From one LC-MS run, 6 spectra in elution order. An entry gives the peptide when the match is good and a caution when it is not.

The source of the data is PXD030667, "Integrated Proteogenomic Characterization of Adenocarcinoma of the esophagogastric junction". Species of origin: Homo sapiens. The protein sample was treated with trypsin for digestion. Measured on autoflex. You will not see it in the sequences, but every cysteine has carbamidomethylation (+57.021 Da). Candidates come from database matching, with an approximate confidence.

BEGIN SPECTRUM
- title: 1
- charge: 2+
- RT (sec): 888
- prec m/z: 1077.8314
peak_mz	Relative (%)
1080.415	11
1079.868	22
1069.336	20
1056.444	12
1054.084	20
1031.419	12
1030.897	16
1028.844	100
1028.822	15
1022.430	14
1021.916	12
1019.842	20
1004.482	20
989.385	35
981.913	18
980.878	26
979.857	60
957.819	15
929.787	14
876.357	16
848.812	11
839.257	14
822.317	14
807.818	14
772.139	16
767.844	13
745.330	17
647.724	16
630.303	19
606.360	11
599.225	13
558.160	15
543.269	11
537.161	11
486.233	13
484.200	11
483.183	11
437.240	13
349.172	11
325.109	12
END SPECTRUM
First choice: S(+79.97)LDDS(+79.97)EEDDDEDSGHSSR (high)
PTMs: phosphorylation on S1 and phosphorylation on S5; Error: -4.7 ppm; Explained intensity: 9%; Backbone bonds with an ion: 3 of 17; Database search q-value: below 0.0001
Fragment annotation:
mz,ion
543.269,y5
630.303,y6
745.330,y7
1069.336,parent-NH3++

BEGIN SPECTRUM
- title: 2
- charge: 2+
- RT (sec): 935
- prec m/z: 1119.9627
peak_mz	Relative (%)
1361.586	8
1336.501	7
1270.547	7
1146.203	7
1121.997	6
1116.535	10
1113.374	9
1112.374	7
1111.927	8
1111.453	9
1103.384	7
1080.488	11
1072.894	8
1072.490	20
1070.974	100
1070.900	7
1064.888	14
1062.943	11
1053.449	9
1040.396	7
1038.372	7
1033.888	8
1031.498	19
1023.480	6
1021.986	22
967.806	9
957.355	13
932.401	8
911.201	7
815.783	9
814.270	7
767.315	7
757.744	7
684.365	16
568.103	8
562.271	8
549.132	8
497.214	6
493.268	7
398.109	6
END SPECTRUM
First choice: HAQRS(+79.97)PEASQTDS(+79.97)PVESPR (low); or HAQRSPEAS(+79.97)QTDS(+79.97)PVESPR (very low)
The fragments leave the site open.
Fragment annotation for the first candidate:
mz,ion
493.268,b4
684.365,y6
1070.974,parent-H3PO4++
1111.453,parent-NH3++

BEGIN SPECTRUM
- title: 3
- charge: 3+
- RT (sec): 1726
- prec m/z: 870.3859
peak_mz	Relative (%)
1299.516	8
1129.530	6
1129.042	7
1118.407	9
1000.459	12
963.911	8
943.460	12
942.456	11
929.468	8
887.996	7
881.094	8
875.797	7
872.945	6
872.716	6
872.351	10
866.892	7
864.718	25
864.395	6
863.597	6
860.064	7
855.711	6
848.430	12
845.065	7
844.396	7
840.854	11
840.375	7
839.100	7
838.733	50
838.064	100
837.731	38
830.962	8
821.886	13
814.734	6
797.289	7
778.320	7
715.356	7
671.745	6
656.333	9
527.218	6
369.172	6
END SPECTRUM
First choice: TRS(+79.97)WDSSSPVDRPEPEAASPTTR (low); or T(+79.97)RSWDSSSPVDRPEPEAASPTTR (very low); or TRSWDSSS(+79.97)PVDRPEPEAASPTTR (very low)
The fragments leave the site open.
Fragment annotation for the first candidate:
mz,ion
656.333,y12++
837.731,parent-H3PO4+++
838.064,parent-H3PO4+++ iso1
840.854,b14++
864.395,parent-H2O+++
864.718,parent-NH3+++
929.468,y9
942.456,y18++

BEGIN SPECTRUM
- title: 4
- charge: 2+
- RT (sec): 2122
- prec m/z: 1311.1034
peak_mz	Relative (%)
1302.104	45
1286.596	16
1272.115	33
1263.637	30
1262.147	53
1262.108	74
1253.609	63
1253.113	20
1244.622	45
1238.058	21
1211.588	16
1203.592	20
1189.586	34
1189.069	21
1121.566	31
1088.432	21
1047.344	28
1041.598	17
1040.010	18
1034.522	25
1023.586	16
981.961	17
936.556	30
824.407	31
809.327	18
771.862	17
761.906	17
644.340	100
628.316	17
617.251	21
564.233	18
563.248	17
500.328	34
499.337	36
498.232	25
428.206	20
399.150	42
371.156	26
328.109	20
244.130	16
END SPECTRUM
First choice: EDALDDSVSSSSVHASPLASS(+79.97)PVRK (high)
PTMs: phosphorylation on S21; Error: -3.6 ppm; Explained intensity: 30%; Backbone bonds with an ion: 6 of 24
Fragment annotation:
mz,ion
499.337,y4
824.407,y7
936.556,y9-H3PO4
1023.586,y10-H3PO4
1034.522,y9
1088.432,b11-H2O
1121.566,y10
1189.069,y23++
1238.058,b24++
1262.108,parent-H3PO4++
1302.104,parent-H2O++

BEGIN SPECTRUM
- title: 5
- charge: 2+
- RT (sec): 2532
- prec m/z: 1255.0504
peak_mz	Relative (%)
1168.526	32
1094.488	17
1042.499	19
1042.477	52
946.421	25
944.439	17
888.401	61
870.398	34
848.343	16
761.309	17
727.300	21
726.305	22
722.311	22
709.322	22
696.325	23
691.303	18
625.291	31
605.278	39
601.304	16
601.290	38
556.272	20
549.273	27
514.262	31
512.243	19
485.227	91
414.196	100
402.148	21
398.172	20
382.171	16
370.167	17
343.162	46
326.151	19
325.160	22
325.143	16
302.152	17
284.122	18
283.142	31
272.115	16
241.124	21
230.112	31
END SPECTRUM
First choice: (+42.01)-AASAAAASAAAASAASGS(+79.97)PGPGEGSAGGEK (moderate); or (+42.01)-AASAAAASAAAASAAS(+79.97)GSPGPGEGSAGGEK (very low)
The fragments leave the site open.
Fragment annotation for the first candidate:
mz,ion
230.112,int(ASA)
284.122,int(PGE)
325.143,b4-H2O
343.162,b4
414.196,b5
485.227,b6
556.272,b7
605.278,y7
625.291,b8-H2O
696.325,b9-H2O
870.398,y10-H2O
888.401,y10
1042.477,y12
1168.526,y14-H3PO4

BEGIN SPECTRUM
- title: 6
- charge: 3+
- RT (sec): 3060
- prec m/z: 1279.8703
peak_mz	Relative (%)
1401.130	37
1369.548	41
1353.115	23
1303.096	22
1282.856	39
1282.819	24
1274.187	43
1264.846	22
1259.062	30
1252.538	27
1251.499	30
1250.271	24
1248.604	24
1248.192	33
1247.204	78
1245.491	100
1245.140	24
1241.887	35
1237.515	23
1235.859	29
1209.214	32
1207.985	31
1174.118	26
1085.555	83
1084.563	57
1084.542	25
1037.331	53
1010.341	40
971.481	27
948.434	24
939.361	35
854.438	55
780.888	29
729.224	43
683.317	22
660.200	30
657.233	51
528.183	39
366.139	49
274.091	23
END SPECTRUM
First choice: NYQS(+79.97)SS(+79.97)PLPTVGSSYSSPDYSLQHFSSSPESQAR (very low); or NY(+79.97)QSSS(+79.97)PLPTVGSSYSSPDYSLQHFSSSPESQAR (very low); or NYQSS(+79.97)S(+79.97)PLPTVGSSYSSPDYSLQHFSSSPESQAR (very low)
The fragments leave the site open.
Fragment annotation for the first candidate:
mz,ion
660.200,b5
729.224,b6-H3PO4
939.361,b8-H3PO4
948.434,y9
1037.331,b8
1247.204,parent-H3PO4+++
1252.538,y23++
1274.187,parent-NH3+++
1401.130,y26++